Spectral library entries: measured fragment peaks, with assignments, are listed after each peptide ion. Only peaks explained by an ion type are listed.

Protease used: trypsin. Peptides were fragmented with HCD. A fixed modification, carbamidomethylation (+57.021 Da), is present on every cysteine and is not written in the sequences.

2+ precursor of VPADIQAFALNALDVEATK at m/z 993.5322
169.097	86	internal-PA
169.133	122	a(2)
186.087	41	internal-NA
197.128	206	b(2)
201.123	53	internal-DI-CO
229.118	50	internal-DI
242.149	65	internal-IQ
248.160	132	y(2)
268.165	99	b(3)
284.124	556	internal-PAD
300.155	66	internal-ADI
313.187	57	internal-IQA
319.197	192	y(3)
357.177	45	internal-DIQ
370.208	49	internal-ALNA
383.192	635	b(4)
397.208	370	internal-PADI
414.199	50	internal-NALD
428.214	85	internal-ADIQ
430.229	50	y(4)-H2O
448.240	242	y(4)
468.282	428	a(5)
496.276	379	b(5)
525.266	384	internal-PADIQ
547.308	291	y(5)
596.303	291	internal-PADIQA
606.324	141	b(6)-H2O
624.335	368	b(6)
662.335	251	y(6)
667.378	56	a(7)
695.372	350	b(7)
775.419	179	y(7)
842.441	174	b(8)
846.456	254	y(8)
913.477	212	b(9)
935.485	64	y(18)-NH3^2+
943.472	61	y(9)-NH3
943.996	234	y(18)^2+
960.499	599	y(9)
984.525	62	parent-H2O^2+
985.020	126	parent-NH3^2+
1026.562	124	b(10)
1073.583	553	y(10)
1126.609	41	y(11)-H2O
1140.603	54	b(11)
1144.620	854	y(11)
1211.641	104	b(12)
1273.676	58	y(12)-H2O
1291.688	999	y(12)
1344.708	49	y(13)-H2O
1362.724	953	y(13)
1439.748	113	b(14)
1472.767	104	y(14)-H2O
1473.758	364	y(14)-NH3
1490.782	727	y(14)
1585.846	52	y(15)-H2O
1603.867	200	y(15)
1718.894	188	y(16)
1772.906	43	y(17)-NH3
1789.927	140	y(17)
Confidence in the match: 99%

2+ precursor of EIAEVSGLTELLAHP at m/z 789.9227
157.133	37	internal-IA-CO
171.113	65	internal-GL
173.092	47	internal-AE-CO
185.128	44	internal-IA
187.108	51	internal-VS
201.087	507	internal-AE
201.123	53	internal-EV-CO
209.103	86	internal-AH
215.139	631	a(2)
225.123	96	b(2)-H2O
229.118	55	internal-EV
235.119	126	y(2)-H2O
243.134	331	b(2)
253.129	259	y(2)
296.160	298	b(3)-H2O
300.155	171	internal-AEV
314.171	240	b(3)
322.187	54	internal-LAH
324.167	117	y(3)
387.187	71	internal-AEVS
413.239	58	internal-IAEV
415.218	69	a(4)
425.203	255	b(4)-H2O
437.251	145	y(4)
443.214	362	b(4)
514.287	64	a(5)
524.271	66	b(5)-H2O
542.282	74	b(5)
550.334	97	y(5)
679.377	89	y(6)
780.425	293	y(7)
893.509	95	y(8)
900.470	40	b(9)
950.530	381	y(9)
1019.550	51	y(10)-H2O
1037.562	999	y(10)
1136.630	449	y(11)
1265.672	144	y(12)
1336.708	270	y(13)
Confidence in the match: 99%